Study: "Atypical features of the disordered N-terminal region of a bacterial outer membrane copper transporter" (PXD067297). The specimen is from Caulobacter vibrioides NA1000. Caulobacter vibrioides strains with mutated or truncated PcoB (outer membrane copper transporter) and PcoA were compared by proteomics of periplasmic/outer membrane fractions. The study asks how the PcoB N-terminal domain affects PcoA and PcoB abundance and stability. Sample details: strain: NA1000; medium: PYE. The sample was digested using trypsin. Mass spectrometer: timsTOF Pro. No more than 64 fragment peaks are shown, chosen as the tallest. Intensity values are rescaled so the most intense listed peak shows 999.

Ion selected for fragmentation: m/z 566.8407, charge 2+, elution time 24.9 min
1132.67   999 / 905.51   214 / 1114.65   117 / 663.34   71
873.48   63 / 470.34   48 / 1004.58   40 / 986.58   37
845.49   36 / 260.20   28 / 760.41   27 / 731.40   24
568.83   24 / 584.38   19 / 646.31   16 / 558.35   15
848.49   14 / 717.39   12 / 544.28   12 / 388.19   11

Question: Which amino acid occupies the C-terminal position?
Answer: The residue is lysine (K).

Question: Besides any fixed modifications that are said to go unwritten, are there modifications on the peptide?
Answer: No, nothing to report.

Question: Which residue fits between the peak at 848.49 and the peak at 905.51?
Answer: The gap comes to 57.02. The residue that fits is glycine (G), residue mass 57.02.

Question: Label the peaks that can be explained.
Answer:
260.20	y2
470.34	y4
584.38	y5
646.31	b6-NH3
663.34	b6
760.41	b7
845.49	a8
848.49	y7
873.48	b8
905.51	y8
986.58	b9
1004.58	y9
1132.67	p

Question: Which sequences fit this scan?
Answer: KVGTYNPLLK
Confidence: 99%

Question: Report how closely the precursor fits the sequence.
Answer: Calc. m/z 566.8399, error +1.5 ppm.

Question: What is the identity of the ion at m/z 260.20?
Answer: At m/z 260.20 the ion is y2, which denotes the last 2 residues (LK), charge 1+.

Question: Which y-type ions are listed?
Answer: y2, y4, y5, y7, y8 and y9.